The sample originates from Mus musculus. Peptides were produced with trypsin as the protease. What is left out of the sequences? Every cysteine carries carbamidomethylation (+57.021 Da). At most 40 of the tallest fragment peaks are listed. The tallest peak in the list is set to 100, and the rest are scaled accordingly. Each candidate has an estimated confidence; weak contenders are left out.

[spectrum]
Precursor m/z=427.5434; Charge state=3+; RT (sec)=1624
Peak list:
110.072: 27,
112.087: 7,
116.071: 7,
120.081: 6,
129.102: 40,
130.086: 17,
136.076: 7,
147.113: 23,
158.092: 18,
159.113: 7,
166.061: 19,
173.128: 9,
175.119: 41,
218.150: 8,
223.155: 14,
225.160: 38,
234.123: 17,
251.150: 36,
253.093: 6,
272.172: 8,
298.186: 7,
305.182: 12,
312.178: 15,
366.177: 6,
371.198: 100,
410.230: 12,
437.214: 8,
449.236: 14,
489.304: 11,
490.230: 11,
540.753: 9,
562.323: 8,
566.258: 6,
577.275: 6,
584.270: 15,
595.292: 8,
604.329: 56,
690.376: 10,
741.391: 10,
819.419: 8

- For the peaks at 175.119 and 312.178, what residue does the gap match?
  With a residue mass of 137.059, histidine (H) matches the gap of 137.059.

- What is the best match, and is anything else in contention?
  - LSTCEQLHHR, probability 99%

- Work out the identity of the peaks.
  y1 = 175.119 | Imm-H = 110.072 | y1-NH3 = 158.092 | y9^2+ = 584.270 | y2 = 312.178 | y3 = 449.236 | y7^2+ = 490.230 | y5 = 690.376 | a2 = 173.128 | y8^2+ = 540.753 | y6 = 819.419 | y4 = 562.323 | Imm-R-NH3 = 112.087
Likely interfering peptide: LHDALSAK [z=2] - y1 = 147.113 | y2 = 218.150 | b2 = 251.150 | y3 = 305.182 | b3 = 366.177 | b4 = 437.214 | y5 = 489.304 | y6 = 604.329 | y7 = 741.391